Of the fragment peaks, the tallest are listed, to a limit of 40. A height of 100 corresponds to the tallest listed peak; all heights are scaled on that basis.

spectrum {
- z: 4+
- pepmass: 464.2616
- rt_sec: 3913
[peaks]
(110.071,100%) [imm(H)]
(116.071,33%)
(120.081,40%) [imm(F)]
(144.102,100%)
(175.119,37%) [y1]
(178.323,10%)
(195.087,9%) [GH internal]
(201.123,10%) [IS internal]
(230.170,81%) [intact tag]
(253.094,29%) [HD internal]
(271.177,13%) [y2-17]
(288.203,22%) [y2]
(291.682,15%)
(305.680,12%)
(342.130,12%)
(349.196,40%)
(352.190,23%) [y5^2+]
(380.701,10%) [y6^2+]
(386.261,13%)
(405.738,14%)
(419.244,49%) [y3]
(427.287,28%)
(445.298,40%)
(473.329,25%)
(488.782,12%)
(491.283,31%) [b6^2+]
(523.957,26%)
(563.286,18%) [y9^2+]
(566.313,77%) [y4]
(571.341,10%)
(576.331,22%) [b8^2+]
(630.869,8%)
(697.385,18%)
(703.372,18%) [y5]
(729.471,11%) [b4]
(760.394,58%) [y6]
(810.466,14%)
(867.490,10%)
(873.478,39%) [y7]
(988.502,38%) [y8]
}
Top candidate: [+229.1629]-VISK[+72.0211]HDLGHFMLR
Probability: 70%

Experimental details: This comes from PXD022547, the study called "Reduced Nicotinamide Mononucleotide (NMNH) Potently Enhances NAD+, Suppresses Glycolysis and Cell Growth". Sample: Homo sapiens. Recorded for this sample: material: cultured cells. For digestion, trypsin was used. The fragmentation method was HCD, and the measurements were made on Orbitrap Fusion Lumos.